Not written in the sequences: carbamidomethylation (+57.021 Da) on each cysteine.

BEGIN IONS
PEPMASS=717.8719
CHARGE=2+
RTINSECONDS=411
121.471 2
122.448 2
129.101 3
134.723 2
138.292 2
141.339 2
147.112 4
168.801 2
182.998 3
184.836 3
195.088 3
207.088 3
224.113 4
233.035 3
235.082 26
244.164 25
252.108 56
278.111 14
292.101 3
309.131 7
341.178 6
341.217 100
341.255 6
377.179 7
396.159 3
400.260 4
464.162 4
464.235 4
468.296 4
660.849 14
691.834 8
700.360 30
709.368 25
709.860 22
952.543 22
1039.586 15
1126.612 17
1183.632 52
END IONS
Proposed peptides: {"NHGSSPEQVVRPK": "99%"}
Modifications: none | Share of listed intensity explained: 55% | Protein's organism: Homo sapiens | Observed mass: 1433.729 Da | Order taken from the database: P6-V10
Peak labels: {"129.101": "y1-H2O", "147.112": "y1", "195.088": "internal HG", "224.113": "a2", "235.082": "b2-NH3", "244.164": "y2", "252.108": "b2", "292.101": "b3-NH3", "309.131": "b3", "396.159": "b4", "400.260": "y3", "660.849": "y12++", "709.368": "p-NH3++", "952.543": "y8", "1039.586": "y9", "1126.612": "y10", "1183.632": "y11"}

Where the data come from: The sample comes from Homo sapiens. Sample details: run type: fraction series; strain: HEK293; material: cells; dose: 1 mg peptide; fraction: 06. Proteins were proteolysed with trypsin. The fragments were produced by HCD.